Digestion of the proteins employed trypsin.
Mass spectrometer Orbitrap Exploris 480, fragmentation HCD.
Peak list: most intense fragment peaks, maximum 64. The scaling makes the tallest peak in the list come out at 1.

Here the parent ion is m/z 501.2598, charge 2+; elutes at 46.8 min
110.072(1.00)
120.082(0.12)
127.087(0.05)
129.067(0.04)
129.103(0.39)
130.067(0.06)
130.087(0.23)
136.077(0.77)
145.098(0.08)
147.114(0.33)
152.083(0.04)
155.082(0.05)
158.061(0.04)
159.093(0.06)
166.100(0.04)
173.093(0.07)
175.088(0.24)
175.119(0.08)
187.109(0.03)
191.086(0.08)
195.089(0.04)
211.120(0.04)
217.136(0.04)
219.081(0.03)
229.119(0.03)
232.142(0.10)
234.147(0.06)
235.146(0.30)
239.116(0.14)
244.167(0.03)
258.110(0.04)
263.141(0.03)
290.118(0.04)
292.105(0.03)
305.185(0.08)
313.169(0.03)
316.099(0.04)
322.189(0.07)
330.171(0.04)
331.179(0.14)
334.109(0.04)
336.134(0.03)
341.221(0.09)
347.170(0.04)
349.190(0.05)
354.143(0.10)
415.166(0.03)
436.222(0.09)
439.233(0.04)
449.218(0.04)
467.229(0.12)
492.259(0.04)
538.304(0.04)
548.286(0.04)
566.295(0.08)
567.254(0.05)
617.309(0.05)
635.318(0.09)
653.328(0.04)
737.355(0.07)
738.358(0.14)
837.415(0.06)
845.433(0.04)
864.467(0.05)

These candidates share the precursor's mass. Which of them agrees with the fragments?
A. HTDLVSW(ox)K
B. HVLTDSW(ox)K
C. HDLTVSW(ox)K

HTDLVSW(ox)K, option A.

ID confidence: 0.90
Fragment assignments:
  147.114 y1
  349.190 y2
  436.222 y3
  239.116 b2
  354.143 b3
  467.229 b4
  566.295 b5
  653.328 b6
  129.103 y1-H2O
  130.087 y1-NH3
  331.179 y2-H2O
  336.134 b3-H2O
  449.218 b4-H2O
  548.286 b5-H2O
  635.318 b6-H2O
  211.120 a2
  439.233 a4
  538.304 a5
  492.259 p-H2O++
  110.072 imm. H
  159.093 imm. W